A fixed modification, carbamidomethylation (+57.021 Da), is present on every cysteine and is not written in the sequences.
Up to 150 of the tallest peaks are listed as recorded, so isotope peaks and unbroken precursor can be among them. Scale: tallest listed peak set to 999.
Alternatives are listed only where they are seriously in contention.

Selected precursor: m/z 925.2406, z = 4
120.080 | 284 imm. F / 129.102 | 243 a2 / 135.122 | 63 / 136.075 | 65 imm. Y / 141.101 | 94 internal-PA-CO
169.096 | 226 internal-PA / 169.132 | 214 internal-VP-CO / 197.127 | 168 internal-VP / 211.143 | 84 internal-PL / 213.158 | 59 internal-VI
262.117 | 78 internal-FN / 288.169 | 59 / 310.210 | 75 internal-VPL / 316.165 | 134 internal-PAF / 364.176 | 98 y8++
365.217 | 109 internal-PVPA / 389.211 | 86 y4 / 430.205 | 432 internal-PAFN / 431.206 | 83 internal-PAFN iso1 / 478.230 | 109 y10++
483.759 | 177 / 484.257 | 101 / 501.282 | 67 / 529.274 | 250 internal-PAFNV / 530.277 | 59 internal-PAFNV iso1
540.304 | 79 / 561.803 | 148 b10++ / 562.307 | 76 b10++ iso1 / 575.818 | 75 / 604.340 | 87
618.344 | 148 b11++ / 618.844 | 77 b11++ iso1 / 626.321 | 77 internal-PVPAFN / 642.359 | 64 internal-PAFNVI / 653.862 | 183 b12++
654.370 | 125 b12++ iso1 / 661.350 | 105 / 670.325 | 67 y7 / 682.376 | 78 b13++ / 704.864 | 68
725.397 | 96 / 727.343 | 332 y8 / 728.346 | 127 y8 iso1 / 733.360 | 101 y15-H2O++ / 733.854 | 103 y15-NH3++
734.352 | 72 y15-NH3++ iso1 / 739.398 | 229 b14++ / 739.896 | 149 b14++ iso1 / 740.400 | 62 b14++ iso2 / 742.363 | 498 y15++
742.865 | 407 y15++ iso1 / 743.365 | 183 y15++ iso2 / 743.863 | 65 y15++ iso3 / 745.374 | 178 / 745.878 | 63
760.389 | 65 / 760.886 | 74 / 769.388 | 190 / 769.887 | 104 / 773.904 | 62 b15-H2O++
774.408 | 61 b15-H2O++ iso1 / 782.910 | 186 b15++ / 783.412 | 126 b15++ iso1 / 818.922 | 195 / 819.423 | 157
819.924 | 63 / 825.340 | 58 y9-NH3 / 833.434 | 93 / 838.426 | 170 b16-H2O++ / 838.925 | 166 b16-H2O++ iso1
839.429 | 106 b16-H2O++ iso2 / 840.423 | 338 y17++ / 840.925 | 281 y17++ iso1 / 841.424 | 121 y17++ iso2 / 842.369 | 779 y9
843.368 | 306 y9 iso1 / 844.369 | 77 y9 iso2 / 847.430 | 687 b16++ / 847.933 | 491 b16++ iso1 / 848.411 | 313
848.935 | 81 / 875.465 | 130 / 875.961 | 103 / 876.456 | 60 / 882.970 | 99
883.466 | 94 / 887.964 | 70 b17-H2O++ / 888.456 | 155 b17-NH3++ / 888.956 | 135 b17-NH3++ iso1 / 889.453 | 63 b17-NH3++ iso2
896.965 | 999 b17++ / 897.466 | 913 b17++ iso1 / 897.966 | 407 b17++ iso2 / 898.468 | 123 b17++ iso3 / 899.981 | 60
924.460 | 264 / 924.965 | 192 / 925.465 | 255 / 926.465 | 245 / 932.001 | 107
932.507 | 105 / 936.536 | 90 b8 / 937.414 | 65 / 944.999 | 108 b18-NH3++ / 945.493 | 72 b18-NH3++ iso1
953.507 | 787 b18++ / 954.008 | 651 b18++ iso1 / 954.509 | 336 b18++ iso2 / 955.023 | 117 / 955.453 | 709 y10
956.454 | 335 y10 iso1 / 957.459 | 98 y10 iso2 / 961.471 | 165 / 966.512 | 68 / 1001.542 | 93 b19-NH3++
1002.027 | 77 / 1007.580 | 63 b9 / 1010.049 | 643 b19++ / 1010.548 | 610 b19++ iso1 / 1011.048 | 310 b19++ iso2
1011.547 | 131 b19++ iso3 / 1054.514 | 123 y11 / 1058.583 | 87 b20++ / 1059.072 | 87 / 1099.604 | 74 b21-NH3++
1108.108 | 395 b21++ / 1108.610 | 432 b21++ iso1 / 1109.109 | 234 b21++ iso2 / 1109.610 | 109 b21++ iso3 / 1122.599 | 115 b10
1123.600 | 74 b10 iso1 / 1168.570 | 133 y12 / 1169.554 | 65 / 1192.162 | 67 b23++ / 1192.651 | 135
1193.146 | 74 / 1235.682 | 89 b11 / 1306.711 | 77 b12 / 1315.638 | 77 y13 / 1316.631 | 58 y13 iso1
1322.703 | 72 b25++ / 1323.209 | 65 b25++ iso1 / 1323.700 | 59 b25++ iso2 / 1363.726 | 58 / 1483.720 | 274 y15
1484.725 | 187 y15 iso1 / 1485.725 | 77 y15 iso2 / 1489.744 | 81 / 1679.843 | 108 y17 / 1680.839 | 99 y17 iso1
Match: GVPLYRHIADLAGNSEVILPVPAFNVIN[+0.9840]GGSHAGNK
Conf.: high
Theoretical neutral mass: 3696.9376 Da | Precursor mass error: -1.2 ppm | Protein match: Alpha-enolase (ENO1, P06733) | Residues: 127-162 | Organism: Homo sapiens | Measured neutral mass: 3696.933 Da | Order not shown by the fragments: G1-I8, P22-A23, G30-H32, A33-K36

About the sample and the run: Sample from Homo sapiens. The protease used was trypsin. The technique used to fragment the peptides was HCD.